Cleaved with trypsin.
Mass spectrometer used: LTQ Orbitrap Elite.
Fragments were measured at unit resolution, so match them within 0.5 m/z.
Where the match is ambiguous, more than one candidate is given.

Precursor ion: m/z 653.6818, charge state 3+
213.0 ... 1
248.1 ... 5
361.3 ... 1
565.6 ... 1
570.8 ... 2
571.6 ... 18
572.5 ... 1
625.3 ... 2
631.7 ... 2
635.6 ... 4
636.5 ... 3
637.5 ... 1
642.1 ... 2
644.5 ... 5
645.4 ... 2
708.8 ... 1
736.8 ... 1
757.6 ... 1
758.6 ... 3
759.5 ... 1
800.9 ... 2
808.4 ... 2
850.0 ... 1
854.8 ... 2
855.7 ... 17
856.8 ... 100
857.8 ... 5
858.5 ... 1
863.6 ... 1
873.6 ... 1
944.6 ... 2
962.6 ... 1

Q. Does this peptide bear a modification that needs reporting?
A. Yes, the following: carbamidomethylation on C2 and a SILAC label on K17.

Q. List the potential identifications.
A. SC[Carbamidomethyl]PVVQSSQHLFLDLPK[Label:2H(4)], probability 99%

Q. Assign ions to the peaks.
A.
ion	m/z
y15+++	571.6
b2	248.1
y15++ or b15++	856.8